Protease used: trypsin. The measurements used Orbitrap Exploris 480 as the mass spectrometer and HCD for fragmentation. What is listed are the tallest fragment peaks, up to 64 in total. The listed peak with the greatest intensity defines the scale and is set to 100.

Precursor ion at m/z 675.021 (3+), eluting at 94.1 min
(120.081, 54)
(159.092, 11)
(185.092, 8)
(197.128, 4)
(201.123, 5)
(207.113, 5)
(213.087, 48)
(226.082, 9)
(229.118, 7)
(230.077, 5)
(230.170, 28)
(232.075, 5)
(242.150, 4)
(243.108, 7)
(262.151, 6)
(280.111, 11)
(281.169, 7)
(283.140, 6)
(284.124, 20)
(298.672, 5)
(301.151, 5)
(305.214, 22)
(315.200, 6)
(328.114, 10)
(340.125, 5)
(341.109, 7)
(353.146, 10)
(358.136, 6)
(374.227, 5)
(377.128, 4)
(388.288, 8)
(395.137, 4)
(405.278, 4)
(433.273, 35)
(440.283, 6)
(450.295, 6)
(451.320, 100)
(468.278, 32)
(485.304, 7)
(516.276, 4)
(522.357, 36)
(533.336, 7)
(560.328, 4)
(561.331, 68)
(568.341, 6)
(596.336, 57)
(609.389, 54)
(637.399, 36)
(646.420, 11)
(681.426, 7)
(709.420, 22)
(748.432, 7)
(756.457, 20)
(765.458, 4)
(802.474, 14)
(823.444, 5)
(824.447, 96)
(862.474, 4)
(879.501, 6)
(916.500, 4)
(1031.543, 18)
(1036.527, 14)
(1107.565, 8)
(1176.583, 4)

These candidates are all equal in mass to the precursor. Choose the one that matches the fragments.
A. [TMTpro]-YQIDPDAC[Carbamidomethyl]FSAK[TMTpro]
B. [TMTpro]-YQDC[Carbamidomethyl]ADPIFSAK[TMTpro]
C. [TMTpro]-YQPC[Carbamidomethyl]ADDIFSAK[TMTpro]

Option A. Totals of matched b and y ions: 10 for A, 6 for B and 6 for C.

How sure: 99%
Ion assignments: 120.081 (immonium F) | 185.092 (internal DP-CO) | 201.123 (internal ID-CO) | 213.087 (internal DP) | 229.118 (internal ID) | 232.075 (internal AC[Carbamidomethyl]) | 242.150 (internal QI) | 284.124 (internal PDA) | 305.214 (intact tag) | 328.114 (internal DPD) | 377.128 (internal C[Carbamidomethyl]FS-H2O) | 395.137 (internal C[Carbamidomethyl]FS) | 440.283 (a1) | 451.320 (y1) | 468.278 (b1) | 522.357 (y2) | 568.341 (a2) | 596.336 (b2) | 609.389 (y3) | 681.426 (a3) | 709.420 (b3) | 756.457 (y4) | 824.447 (b4) | 1036.527 (b6) | 1107.565 (b7)
Probably co-isolated: [TMTpro]-QQIQNDLNQWK[TMTpro] [z=3] - 561.331 (b2) | 637.399 (y2) | 765.458 (y3) | 802.474 (b4) | 879.501 (y4) | 1031.543 (b6)